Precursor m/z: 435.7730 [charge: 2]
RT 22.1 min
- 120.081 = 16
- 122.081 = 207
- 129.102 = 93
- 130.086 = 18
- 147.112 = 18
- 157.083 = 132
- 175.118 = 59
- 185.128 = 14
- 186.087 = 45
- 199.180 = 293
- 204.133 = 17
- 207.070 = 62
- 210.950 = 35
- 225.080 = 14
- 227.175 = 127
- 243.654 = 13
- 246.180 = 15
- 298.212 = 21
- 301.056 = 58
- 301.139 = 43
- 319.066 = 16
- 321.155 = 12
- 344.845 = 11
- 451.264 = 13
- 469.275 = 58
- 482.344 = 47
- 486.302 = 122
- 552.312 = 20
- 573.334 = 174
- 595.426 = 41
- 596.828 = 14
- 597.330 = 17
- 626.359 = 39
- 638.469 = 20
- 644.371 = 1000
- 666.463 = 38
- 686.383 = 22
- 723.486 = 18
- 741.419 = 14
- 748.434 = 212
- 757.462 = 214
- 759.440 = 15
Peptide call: ILASPTLR
Confidence: 98%
Modified residues: none
Calculated mass: 869.5335 Da
Cleavages seen: 4 of 7
Residues the ladder does not order: P5-L7
Interpreted peaks:
ion	m/z
y1	175.12
int(LA)	185.13
a2	199.18
b2	227.18
y4++	243.65
b3	298.21
y4-NH3	469.28
y4	486.30
y5	573.33
y6-H2O	626.36
y6	644.37
Probable second peptide in the scan: RLIVLAGK, 2+, precursor 435.30. Ions: y1 147.11, y2 204.13, b4 482.34, b5 595.43, b6 666.46, b7 723.49

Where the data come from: Sample source (organism): Spironucleus salmonicida. Experimental condition: extract: native anti-HA co-immunoprecipitation eluate. Proteolysis: trypsin. Spectrometer: Orbitrap Fusion Lumos.